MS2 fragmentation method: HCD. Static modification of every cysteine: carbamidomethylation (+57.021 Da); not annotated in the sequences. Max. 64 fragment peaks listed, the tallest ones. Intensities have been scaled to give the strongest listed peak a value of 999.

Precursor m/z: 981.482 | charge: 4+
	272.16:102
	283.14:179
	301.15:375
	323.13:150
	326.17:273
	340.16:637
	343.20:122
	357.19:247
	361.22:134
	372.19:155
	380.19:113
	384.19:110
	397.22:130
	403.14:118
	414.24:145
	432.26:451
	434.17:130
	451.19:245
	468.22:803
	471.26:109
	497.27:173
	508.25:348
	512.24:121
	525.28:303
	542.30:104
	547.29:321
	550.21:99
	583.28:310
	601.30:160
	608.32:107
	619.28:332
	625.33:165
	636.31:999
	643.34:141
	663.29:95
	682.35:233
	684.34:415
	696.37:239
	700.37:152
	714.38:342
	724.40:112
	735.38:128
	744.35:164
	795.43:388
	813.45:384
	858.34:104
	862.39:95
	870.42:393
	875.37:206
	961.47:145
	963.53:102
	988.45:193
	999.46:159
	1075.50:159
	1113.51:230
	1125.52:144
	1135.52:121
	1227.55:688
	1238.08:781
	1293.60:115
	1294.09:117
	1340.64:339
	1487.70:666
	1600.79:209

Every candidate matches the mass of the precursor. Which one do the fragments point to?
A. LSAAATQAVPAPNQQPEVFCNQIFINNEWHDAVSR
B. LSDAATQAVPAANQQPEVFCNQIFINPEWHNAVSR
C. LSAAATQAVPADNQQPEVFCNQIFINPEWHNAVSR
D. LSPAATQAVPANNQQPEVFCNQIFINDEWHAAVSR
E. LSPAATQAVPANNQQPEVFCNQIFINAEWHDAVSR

A
Matched b and y ions by option: 20 for A, 3 for B, 9 for C, 2 for D and 6 for E.

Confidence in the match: firm
Fragment assignments:
- 636.31: int. PAPNQQ
- 468.22: int. PNQQ
- 1238.08: y20(2+)
- 1227.55: y10
- 1487.70: y12
- 340.16: int. PNQ
- 432.26: y4
- 684.34: y6
- 870.42: y7
- 795.43: b9-H2O
- 813.45: b9
- 301.15: int. ATQ
- 508.25: int. PAPNQ
- 714.38: b8
- 1340.64: y11
- 547.29: y5
- 326.17: int. PEV
- 696.37: b8-H2O
- 1113.51: y9
- 1600.79: y13
- 283.14: int. APN
- 497.27: b6-H2O
- 625.33: b7-H2O
- 744.35: y12(2+)
- 1075.50: y17(2+)
- 999.46: y8
- 372.19: int. AATQ
- 414.24: b5
- 643.34: b7
- 361.22: y3
- 343.20: b4
- 403.14: int. CNQ
- 1293.60: y21-NH3(2+)
- 380.19: int. PAPN
- 272.16: b3
- 963.53: b11-H2O
- 550.21: int. FCNQ